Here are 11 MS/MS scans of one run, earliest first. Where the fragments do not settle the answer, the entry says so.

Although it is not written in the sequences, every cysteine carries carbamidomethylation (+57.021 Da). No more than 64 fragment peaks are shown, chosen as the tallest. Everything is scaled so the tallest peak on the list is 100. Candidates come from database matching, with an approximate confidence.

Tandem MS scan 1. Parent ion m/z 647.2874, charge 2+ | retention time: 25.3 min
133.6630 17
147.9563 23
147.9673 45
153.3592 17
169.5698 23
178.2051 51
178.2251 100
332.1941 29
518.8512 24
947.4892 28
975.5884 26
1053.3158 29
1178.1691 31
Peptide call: CGEGK(gg)GCVGGAK (prob. 0.55); alternatively something unlisted (prob. 0.45)
Peak labels:
332.19	y4+
947.49	y9+

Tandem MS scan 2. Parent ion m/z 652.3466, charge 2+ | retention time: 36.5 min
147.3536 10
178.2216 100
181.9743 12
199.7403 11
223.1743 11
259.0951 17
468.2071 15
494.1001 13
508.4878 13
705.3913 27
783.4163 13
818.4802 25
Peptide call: EEVQLTSK(gg)QK (prob. 0.80); alternatively EEVQLTSKQK(gg) (prob. 0.05)
Species: Homo sapiens
Peak labels, taking the likeliest candidate:
259.10	b2+
468.21	b4-H2O+
705.39	y5+
818.48	y6+

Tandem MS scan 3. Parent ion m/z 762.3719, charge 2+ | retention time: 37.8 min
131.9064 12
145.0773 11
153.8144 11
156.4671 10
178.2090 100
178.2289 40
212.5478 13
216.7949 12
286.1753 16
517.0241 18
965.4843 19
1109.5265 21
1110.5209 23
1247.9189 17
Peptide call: LATEGSSGATEK(gg)MK (prob. 0.55); alternatively LATEGSSGATEKMK(gg) (prob. 0.05); alternatively something unlisted (prob. 0.40)
Peak labels, taking the likeliest candidate:
286.18	b3+
965.48	y8+
1109.53	y10+
1110.52	y10+ isotope

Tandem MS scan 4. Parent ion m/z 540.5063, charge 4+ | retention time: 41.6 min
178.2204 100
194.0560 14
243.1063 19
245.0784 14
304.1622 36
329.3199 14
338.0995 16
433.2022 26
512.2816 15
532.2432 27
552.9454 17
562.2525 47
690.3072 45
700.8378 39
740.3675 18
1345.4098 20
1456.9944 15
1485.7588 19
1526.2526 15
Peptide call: NQEQMKPLEEK(gg)QEEER (prob. 0.90)
Theoretical neutral mass: 2157.9961 Da | Backbone bonds with an ion: 6 of 15 | Species: Homo sapiens
Peak labels:
243.11	b2+
304.16	y2+
433.20	y3+
562.25	y4+
690.31	y5+
700.84	y10++

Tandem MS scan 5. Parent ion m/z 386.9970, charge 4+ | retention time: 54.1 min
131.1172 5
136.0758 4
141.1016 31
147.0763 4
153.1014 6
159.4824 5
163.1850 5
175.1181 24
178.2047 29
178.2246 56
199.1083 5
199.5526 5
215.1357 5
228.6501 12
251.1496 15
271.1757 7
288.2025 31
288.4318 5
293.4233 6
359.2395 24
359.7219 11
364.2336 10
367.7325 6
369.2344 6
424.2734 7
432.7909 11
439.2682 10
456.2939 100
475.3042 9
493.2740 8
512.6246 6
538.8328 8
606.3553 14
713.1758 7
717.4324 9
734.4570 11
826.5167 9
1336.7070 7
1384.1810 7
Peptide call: KLIHLEIK(gg)PAIR (prob. 0.95)
Theoretical neutral mass: 1543.9562 Da | Backbone bonds with an ion: 6 of 11
Peak labels:
175.12	y1+
228.65	y4++
251.15	int(IH)
271.18	y6+++
288.20	y2+
359.24	y3+
364.23	int(LIH)
367.73	b6++
424.27	b7++
439.27	y4-NH3+
456.29	y4+
475.30	b4-NH3+
493.27	int(IHLE)
717.43	b6-NH3+
734.46	b6+

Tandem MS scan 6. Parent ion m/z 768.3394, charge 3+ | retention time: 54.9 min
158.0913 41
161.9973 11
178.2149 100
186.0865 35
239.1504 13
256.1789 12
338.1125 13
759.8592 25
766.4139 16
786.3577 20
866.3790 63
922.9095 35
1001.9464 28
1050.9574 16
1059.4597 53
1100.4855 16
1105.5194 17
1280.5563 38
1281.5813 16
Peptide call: NADGTICYDSTHYK(gg)ETWK (prob. 0.55); alternatively NADGTICYDSTHYKETWK(gg) (prob. 0.30)
Species: Homo sapiens
Peak labels, taking the likeliest candidate:
158.09	a2+
186.09	b2+
786.36	y11++
866.38	y12++
922.91	y13++
1001.95	y15++
1059.46	y16++

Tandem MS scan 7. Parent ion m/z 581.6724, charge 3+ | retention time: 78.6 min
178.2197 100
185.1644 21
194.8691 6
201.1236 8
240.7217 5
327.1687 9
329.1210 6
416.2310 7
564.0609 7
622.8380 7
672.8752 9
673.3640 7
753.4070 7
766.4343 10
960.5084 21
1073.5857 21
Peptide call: VLSVTGILSK(gg)ELQNK (prob. 0.50); alternatively VLSVTGILSKELQNK(gg) (prob. 0.10); alternatively something unlisted (prob. 0.40)
Peak labels, taking the likeliest candidate:
185.16	a2+
672.88	y11++
960.51	y7+
1073.59	y8+

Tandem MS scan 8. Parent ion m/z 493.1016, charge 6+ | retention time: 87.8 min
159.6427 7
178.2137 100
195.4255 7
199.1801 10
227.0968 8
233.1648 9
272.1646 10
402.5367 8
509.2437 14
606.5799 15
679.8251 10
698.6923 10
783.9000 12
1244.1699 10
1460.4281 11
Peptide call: SAIIFSIKPLQFHIFAEDQLHHSFK (prob. 0.60); alternatively something unlisted (prob. 0.40)
Peak labels:
272.16	b3+
679.83	y11++
698.69	y17+++

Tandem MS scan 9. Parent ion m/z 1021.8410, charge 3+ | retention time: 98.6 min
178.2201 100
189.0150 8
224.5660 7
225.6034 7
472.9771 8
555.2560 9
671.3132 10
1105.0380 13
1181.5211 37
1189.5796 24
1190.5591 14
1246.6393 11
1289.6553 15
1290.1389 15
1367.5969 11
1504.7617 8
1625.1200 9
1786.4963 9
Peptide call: ADIWSLGITAIELAK(gg)GEPPNSDMHPMR (prob. 0.60); alternatively something unlisted (prob. 0.40)
Peak labels:
555.26	b5-H2O+
671.31	y5+
1181.52	y10+
1189.58	y21++
1289.66	y23++
1367.60	y12+

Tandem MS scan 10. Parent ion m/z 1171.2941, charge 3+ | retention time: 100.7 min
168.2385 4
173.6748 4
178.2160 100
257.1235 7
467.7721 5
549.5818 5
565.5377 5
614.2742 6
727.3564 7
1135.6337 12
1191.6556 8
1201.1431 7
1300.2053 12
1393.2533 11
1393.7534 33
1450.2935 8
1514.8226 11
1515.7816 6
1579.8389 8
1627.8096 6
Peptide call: GAQVEEIWSLEPENFEKLK(gg)PVHGLIFLFK (prob. 0.30); alternatively GAQVEEIWSLEPENFEK(gg)LKPVHGLIFLFK (prob. 0.25); alternatively something unlisted (prob. 0.45)
Peak labels, taking the likeliest candidate:
257.12	b3+
614.27	b6+
727.36	b7+
1135.63	y18++
1300.21	y21++
1393.25	y22++
1393.75	y22++ isotope

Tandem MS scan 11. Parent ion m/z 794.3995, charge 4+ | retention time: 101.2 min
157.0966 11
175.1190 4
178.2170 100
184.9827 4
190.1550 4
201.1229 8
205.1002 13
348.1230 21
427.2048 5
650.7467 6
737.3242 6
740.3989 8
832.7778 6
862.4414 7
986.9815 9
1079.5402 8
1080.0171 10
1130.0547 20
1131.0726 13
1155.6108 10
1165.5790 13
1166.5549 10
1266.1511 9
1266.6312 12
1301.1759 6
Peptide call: TMDILASLATSVDK(gg)GECLGGSTLSLLHDR (prob. 0.90)
Theoretical neutral mass: 3173.5697 Da | Backbone bonds with an ion: 8 of 28 | Species: Homo sapiens
Peak labels:
175.12	y1+
205.10	a2+
348.12	b3+
427.20	y3+
740.40	y6+
1079.54	y19++
1130.05	y20++
1155.61	y11+
1165.58	y21++

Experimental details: Species: Homo sapiens. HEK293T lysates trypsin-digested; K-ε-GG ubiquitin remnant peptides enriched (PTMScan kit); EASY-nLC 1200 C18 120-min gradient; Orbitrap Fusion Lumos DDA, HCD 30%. Recorded for this sample: strain: HEK293T; material: cells; genotype: mysterin RING finger mutant (H4014N) overexpression; extract: K-ε-GG ubiquitin remnant peptide enrichment. The enzyme used for digestion was trypsin. How were the spectra acquired? On Orbitrap Fusion Lumos, using HCD.